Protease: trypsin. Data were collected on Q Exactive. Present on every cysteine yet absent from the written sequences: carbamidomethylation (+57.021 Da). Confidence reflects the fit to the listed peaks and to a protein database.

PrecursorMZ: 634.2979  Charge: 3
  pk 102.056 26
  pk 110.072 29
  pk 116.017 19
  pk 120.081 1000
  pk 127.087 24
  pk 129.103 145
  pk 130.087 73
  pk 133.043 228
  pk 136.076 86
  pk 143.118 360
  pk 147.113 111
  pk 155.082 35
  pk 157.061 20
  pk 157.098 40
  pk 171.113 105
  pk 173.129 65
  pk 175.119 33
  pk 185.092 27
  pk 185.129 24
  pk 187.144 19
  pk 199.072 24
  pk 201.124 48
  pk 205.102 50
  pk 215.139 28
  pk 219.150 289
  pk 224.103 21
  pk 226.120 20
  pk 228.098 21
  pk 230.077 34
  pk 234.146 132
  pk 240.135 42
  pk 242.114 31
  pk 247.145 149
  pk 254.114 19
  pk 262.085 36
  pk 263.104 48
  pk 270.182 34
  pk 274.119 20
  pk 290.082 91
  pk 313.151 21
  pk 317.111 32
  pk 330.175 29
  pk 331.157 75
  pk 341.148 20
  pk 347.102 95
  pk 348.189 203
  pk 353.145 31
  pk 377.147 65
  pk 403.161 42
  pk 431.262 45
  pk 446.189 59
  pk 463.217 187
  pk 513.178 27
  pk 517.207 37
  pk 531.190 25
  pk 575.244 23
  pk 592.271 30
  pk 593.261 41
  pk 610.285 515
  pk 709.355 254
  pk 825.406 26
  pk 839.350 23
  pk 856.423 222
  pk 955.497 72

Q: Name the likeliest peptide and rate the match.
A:
* GICEGPSSSAVFVFDNSK	0.99

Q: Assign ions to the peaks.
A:
  147.11 y1
  234.15 y2
  348.19 y3
  463.22 y4
  610.29 y5
  709.36 y6
  856.42 y7
  955.50 y8
  171.11 b2
  517.21 b5
  129.10 y1-H2O
  130.09 y1-NH3
  330.18 y3-H2O
  446.19 y4-NH3
  592.27 y5-H2O
  593.26 y5-NH3
  143.12 a2
  127.09 internal GP-CO
  155.08 internal GP
  157.10 internal PS-CO
  185.09 internal PS
  219.15 internal VF-CO
  224.10 internal GPS-H2O
  230.08 internal DN
  242.11 internal GPS
  247.15 internal VF
  262.09 internal CE-CO
  263.10 internal FD
  290.08 internal CE
  317.11 internal DNS
  347.10 internal CEG
  377.15 internal FDN
  102.06 imm(E)
  120.08 imm(F)
  133.04 imm(C(cam))

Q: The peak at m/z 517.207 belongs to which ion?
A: Peak at m/z 517.207, assigned b5: the first 5 residues (GICEG), charge 1+.